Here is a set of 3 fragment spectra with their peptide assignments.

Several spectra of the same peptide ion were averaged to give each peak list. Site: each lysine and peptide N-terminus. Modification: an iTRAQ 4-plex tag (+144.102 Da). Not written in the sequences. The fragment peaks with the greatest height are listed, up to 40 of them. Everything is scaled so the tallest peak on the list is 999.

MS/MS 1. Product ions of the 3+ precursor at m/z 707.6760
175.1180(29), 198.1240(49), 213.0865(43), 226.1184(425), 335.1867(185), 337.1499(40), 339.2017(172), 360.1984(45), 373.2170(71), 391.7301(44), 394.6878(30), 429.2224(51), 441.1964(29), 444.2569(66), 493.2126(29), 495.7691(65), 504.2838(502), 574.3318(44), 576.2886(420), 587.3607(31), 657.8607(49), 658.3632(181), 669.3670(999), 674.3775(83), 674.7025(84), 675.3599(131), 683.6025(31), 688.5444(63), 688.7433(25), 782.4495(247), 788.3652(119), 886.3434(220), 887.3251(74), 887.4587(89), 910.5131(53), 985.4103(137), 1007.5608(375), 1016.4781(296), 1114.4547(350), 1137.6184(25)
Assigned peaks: 175.1180 y1, 198.1240 int. PQ-CO, 213.0865 int. PD, 226.1184 int. PQ, 335.1867 y6++, 339.2017 int. PQL, 360.1984 b2, 373.2170 y3, 391.7301 y7++, 429.2224 b3-H3PO4, 441.1964 int. PDVE, 444.2569 y4, 495.7691 y9-NH3++, 504.2838 y9++, 576.2886 b4-H3PO4, 669.3670 y6, 782.4495 y7, 788.3652 b6-H3PO4, 886.3434 b6, 910.5131 y8, 985.4103 b7, 1007.5608 y9, 1016.4781 b8-H3PO4, 1114.4547 b8
Peptide call: SQS(+79.97)FPDVEPQLPQAPTR - near certain
Elemental formula: C87[13C]3H142N24[15N]O32P
Explained intensity: 83%

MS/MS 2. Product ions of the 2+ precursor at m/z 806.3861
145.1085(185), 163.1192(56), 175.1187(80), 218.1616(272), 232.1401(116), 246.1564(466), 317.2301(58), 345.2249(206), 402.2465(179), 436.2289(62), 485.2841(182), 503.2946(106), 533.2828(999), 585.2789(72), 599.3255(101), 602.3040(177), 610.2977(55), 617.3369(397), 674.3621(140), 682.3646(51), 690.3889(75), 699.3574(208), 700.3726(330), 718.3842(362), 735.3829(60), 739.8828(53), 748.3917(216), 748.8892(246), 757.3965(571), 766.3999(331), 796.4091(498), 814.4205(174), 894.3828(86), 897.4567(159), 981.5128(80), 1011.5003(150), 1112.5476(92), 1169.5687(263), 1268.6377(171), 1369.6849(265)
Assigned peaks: 145.1085 tag ion, 175.1187 y1, 218.1616 a1, 232.1401 y2, 246.1564 b1, 317.2301 a2, 345.2249 b2, 402.2465 b3, 436.2289 y4, 485.2841 b4-H2O, 503.2946 b4, 533.2828 y5, 599.3255 b5-H2O, 602.3040 y6-H3PO4, 617.3369 b5, 690.3889 a6, 699.3574 y7-H3PO4, 700.3726 b6-H2O, 718.3842 b6, 757.3965 precursor-H3PO4++, 796.4091 y8-H3PO4, 894.3828 y8, 897.4567 y9-H3PO4, 981.5128 b9-H3PO4, 1011.5003 y10-H3PO4, 1112.5476 y11-H3PO4, 1169.5687 y12-H3PO4, 1268.6377 y13-H3PO4
Peptide call: TVGTNTPPS(+79.97)PGFGR - near certain
Elemental formula: C64[13C]3H107N19[15N]O24P
Explained intensity: 79%

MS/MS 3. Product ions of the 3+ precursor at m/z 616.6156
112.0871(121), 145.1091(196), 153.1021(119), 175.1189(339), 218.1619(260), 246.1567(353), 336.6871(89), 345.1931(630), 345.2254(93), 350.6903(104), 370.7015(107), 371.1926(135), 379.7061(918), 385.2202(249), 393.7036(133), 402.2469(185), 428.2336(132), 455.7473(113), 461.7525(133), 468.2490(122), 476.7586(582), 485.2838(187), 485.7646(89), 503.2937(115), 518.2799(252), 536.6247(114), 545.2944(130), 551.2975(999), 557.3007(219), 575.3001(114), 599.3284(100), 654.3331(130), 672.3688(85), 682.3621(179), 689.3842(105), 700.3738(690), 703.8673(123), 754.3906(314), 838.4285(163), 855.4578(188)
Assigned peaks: 112.0871 imm(R-NH3), 145.1091 tag ion, 175.1189 y1, 218.1619 a1, 246.1567 b1, 345.1931 y6++, 345.2254 b2, 379.7061 y7-H3PO4++, 402.2469 b3, 428.2336 y8-H3PO4++, 476.7586 y9-H3PO4++, 485.2838 b4-H2O, 503.2937 b4, 518.2799 y4-NH3, 575.3001 y5-NH3, 599.3284 b5-H2O, 689.3842 y6, 700.3738 b6-H3PO4, 855.4578 y8-H3PO4
Peptide call: TVGTNT(+79.97)PPS(+79.97)PGFGRR - very likely
Elemental formula: C70[13C]3H120N23[15N]O28P2
Explained intensity: 59%

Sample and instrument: organism=Mus musculus. Precursor fragmentation: HCD.